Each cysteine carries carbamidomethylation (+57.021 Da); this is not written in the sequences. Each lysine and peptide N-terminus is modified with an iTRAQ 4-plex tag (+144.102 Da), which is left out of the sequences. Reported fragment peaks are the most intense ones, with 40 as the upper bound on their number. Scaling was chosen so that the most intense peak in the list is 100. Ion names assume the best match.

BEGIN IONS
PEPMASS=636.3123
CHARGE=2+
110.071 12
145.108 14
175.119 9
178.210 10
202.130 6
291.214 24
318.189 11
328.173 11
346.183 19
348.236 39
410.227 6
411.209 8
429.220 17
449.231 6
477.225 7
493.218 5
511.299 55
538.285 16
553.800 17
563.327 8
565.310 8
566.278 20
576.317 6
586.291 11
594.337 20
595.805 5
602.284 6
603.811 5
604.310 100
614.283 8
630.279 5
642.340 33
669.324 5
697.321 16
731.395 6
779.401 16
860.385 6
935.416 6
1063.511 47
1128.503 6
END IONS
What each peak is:
604.310 → prec-CH4SO^2
511.299 → y3
348.236 → y2
642.340 → y4
291.214 → y1
566.278 → b5-CH4SO
346.183 → b3
429.220 → b4-CH4SO
779.401 → y5
697.321 → b6-CH4SO
145.108 → whole tag
110.071 → immonium H
328.173 → b3-H2O
318.189 → a3
202.130 → b1
860.385 → b7-CH4SO
602.284 → a5
493.218 → b4
630.279 → b5
Suggested sequence: GGSM(ox)HMYGK
Estimated probability: 0.99
Modifications: oxidation on M4
Molecular formula: C48[13C]6H86N14[15N]2O15S2
Calculated mass: 1270.6042 Da
Share of listed intensity explained: 65%
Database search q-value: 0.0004
Protein's organism: Mus musculus
Neutral mass: 1270.610 Da

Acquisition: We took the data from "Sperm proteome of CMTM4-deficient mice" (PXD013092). Species of origin: Mus musculus. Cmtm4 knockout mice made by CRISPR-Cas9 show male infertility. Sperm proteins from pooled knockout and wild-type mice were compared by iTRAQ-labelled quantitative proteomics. Sample details: material: sperm; itraq mix: Cmtm4 knockout and wild type. The peptides come from proteins digested with trypsin. Measured on Q Exactive.